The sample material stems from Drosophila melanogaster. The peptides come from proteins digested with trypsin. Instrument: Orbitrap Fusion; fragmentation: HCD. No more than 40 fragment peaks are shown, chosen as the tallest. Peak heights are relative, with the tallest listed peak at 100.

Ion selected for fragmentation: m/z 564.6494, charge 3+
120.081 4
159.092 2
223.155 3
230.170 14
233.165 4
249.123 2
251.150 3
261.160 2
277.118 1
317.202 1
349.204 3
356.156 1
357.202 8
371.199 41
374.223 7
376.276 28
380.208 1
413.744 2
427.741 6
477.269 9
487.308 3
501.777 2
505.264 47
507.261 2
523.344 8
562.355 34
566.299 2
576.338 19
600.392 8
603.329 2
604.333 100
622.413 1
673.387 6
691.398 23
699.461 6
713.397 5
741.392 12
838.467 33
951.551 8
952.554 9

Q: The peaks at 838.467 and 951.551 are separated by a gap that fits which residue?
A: The spacing comes out at 113.084. That corresponds to leucine or isoleucine (L/I), residue mass 113.084.

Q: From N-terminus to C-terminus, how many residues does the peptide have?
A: Length: 10 residues.

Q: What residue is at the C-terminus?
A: Lysine, K.

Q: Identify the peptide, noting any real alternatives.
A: [+229.1629]-SGMVHLFEWK[+229.1629]
Est. probability: 99%
Close rivals: none found

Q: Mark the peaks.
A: 120.08 [immonium F], 159.09 [immonium W], 223.16 [HL-CO internal], 230.17 [cleaved tag], 233.17 [LF-CO internal], 249.12 [FE-CO internal], 251.15 [HL internal], 261.16 [LF internal], 277.12 [FE internal], 317.20 [b1], 371.20 [b5 2+], 374.22 [b2], 376.28 [y1], 427.74 [b6 2+], 477.27 [a3], 505.26 [b3], 562.36 [y2], 576.34 [a4], 604.33 [b4], 673.39 [y3-H2O], 691.40 [y3], 713.40 [a5], 741.39 [b5], 838.47 [y4], 951.55 [y5], 952.55 [y5 13C]

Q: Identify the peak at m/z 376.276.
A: For m/z 376.276, the assignment is y1: the last residue (K), charge 1+.

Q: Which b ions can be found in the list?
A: b1, b2, b3, b4, b5 and b6.

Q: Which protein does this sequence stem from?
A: Alpha-amylase B (Amy-d, P81641), residues 29 to 38 (not unique: other genes encoding it, 1).